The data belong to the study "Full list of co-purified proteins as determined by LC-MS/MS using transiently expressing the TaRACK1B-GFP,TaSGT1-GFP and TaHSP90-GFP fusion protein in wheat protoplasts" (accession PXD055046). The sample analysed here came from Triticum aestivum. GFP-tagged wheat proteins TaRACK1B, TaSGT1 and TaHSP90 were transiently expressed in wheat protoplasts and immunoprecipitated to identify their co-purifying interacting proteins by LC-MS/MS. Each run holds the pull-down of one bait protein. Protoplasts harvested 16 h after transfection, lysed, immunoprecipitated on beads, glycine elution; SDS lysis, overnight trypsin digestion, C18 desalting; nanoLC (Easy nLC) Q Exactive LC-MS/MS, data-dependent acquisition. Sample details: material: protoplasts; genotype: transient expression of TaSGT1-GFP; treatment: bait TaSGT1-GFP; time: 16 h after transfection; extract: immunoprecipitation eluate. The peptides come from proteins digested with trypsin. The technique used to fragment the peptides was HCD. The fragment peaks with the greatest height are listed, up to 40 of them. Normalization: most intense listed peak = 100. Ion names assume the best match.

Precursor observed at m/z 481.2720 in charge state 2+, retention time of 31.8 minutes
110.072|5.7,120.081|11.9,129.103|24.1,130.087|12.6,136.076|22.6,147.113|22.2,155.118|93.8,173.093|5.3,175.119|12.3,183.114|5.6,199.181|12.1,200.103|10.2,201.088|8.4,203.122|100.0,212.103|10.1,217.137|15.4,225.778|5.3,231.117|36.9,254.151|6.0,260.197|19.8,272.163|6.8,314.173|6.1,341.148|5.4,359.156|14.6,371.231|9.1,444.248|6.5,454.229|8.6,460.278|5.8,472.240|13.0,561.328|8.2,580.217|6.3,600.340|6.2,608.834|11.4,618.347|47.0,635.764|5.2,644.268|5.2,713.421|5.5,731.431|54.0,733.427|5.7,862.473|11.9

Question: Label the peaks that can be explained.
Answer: y1 at 147.113; y2 at 260.197; y4 at 460.278; y5 at 561.328; y6 at 618.347; y7 at 731.431; y8 at 862.473; b2 at 231.117; y1-H2O at 129.103; y1-NH3 at 130.087; y3-H2O at 371.231; y5-H2O²⁺ at 272.163; y6-H2O at 600.340; y7-H2O at 713.421; a2 at 203.122; int(TA) at 173.093; int(AE) at 201.088; int(AEL) at 314.173; int(GTAE) at 359.156

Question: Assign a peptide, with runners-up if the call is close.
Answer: VMIGTAELK, confident, 99%

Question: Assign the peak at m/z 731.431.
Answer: At m/z 731.431 the ion is y7, which denotes the last 7 residues (IGTAELK), charge 1+.

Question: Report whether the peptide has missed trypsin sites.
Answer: No site was missed.

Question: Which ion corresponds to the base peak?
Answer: The peak at m/z 203.122 is the ion a2, which here means the first 2 residues (VM), charge 1+, minus CO.

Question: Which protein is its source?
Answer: RNA helicase (LOC123080220, A0A3B6GZ20), residues 362 to 370; it is shared, with other genes numbering 3.